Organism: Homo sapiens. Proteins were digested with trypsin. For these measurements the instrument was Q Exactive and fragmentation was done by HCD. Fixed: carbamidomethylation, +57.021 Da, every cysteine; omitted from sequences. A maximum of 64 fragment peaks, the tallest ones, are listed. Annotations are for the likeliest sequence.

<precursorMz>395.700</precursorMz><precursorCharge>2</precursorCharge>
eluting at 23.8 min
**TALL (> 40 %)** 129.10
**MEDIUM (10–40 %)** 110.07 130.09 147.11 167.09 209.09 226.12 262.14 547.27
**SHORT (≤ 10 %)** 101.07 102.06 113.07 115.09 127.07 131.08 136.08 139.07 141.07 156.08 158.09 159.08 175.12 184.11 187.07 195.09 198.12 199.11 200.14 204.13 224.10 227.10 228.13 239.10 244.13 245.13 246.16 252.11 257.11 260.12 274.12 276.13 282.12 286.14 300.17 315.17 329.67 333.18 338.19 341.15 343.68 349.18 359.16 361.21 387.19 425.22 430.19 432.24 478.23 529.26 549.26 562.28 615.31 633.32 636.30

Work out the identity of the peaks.
129.10 y1-H2O; 130.09 y1-NH3; 147.11 y1; 226.12 b2-H2O; 227.10 b2-NH3; 244.13 b2; 262.14 y2; 286.14 int. DAV; 315.17 int. KDA; 329.67 y6-NH3^2; 338.19 y6^2; 341.15 b3-H2O; 359.16 b3; 361.21 y3; 387.19 prec-NH3^2; 430.19 b4; 432.24 y4; 529.26 b5; 547.27 y5

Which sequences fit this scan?
DKDAVDK
Estimated probability: 0.99

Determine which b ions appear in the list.
b2, b3, b4 and b5.